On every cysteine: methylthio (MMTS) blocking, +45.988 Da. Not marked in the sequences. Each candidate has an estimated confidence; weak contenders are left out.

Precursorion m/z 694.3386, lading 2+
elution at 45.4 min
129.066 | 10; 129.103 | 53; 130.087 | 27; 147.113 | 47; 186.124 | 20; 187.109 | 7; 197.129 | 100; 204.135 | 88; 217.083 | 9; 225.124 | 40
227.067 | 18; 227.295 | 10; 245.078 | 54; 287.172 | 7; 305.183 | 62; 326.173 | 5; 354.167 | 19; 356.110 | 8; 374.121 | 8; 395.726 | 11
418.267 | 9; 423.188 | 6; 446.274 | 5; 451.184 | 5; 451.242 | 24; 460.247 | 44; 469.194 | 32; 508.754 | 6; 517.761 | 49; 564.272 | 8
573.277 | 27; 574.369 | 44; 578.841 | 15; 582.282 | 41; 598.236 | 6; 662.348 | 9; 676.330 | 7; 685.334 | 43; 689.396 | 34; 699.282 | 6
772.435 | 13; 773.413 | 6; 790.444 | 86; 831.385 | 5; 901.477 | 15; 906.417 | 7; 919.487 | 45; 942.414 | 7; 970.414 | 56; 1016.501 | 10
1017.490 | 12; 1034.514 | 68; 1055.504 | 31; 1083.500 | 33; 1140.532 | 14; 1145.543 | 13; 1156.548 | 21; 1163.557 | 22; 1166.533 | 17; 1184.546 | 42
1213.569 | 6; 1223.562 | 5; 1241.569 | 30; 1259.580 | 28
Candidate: [Glu->pyro-Glu]-EIEDETDRITGK
Est. probability: 75%
Neutral mass: 1386.663 Da
Peak identities:
129.066 | 10 = ?; 129.103 | 53 = y1-H2O; 130.087 | 27 = y1-NH3; 147.113 | 47 = y1; 186.124 | 20 = y2-H2O; 187.109 | 7 = y2-NH3; 197.129 | 100 = a2; 204.135 | 88 = y2; 217.083 | 9 = int(TD); 225.124 | 40 = b2
227.067 | 18 = int(ED-H2O); 227.295 | 10 = ?; 245.078 | 54 = int(ED); 287.172 | 7 = y3-H2O; 305.183 | 62 = y3; 326.173 | 5 = a3; 354.167 | 19 = b3; 356.110 | 8 = int(EDE-H2O); 374.121 | 8 = int(EDE); 395.726 | 11 = y7++
418.267 | 9 = y4; 423.188 | 6 = ?; 446.274 | 5 = ?; 451.184 | 5 = b4-H2O; 451.242 | 24 = y8-H2O++; 460.247 | 44 = y8++; 469.194 | 32 = b4; 508.754 | 6 = y9-H2O++; 517.761 | 49 = y9++; 564.272 | 8 = ?
573.277 | 27 = y10-H2O++; 574.369 | 44 = y5; 578.841 | 15 = ?; 582.282 | 41 = y10++; 598.236 | 6 = b5; 662.348 | 9 = ?; 676.330 | 7 = ?; 685.334 | 43 = precursor-H2O++; 689.396 | 34 = y6; 699.282 | 6 = b6
772.435 | 13 = y7-H2O; 773.413 | 6 = y7-NH3; 790.444 | 86 = y7; 831.385 | 5 = ?; 901.477 | 15 = y8-H2O; 906.417 | 7 = ?; 919.487 | 45 = y8; 942.414 | 7 = a8; 970.414 | 56 = b8; 1016.501 | 10 = y9-H2O
1017.490 | 12 = y9-NH3; 1034.514 | 68 = y9; 1055.504 | 31 = a9; 1083.500 | 33 = b9; 1140.532 | 14 = ?; 1145.543 | 13 = y10-H2O; 1156.548 | 21 = a10; 1163.557 | 22 = y10; 1166.533 | 17 = b10-H2O; 1184.546 | 42 = b10
1213.569 | 6 = a11; 1223.562 | 5 = b11-H2O; 1241.569 | 30 = b11; 1259.580 | 28 = ?

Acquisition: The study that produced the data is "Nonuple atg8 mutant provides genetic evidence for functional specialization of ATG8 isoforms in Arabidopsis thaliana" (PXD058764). Taxonomy: Arabidopsis thaliana. Experimental condition: strain: Col-0; material: seedlings, 7-day-old; extract: streptavidin pull-down of biotinylated proteins, on-bead trypsin digest. Proteolysis was carried out with trypsin. Instrument and fragmentation method: Orbitrap Exploris 480, HCD.